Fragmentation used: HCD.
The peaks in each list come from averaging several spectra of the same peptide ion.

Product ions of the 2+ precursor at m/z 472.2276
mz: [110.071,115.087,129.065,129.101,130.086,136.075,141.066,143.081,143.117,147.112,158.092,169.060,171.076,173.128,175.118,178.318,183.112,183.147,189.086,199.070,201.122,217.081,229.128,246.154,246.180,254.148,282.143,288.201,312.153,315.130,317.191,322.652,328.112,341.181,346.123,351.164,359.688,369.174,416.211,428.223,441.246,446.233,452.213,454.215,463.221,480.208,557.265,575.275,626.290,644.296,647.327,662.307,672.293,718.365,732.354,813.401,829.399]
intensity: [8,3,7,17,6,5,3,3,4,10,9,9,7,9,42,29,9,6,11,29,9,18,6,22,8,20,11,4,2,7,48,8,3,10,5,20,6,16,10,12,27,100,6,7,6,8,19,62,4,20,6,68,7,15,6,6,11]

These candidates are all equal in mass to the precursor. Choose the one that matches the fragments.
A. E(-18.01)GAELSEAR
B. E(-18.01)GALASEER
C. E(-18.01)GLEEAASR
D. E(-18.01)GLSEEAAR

D, E(-18.01)GLSEEAAR. How many b and y ions match? 3 for A, 2 for B, 4 for C and 9 for D.

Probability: 0.99
Annotation:
y(1) 175.12
y(2) 246.15
y(3) 317.19
y(4) 446.23
y(5) 575.28
y(6) 662.31
b(2) 169.06
b(3) 282.14
b(4) 369.17
y(1)-NH3 158.09
y(2)-NH3 229.13
y(4)-H2O 428.22
y(5)-H2O 557.27
y(6)-H2O 644.30
y(6)-H2O^2+ 322.65
b(4)-H2O 351.16
b(5)-H2O 480.21
a(2) 141.07
a(3) 254.15
a(4) 341.18
precursor-H2O^2+ 463.22
int. AA-CO 115.09
int. AA 143.08
int. LS-CO 173.13
int. LS-H2O 183.11
int. SE-CO 189.09
int. SE-H2O 199.07
int. LS 201.12
int. SE 217.08
int. SEE-H2O 328.11
int. SEE 346.12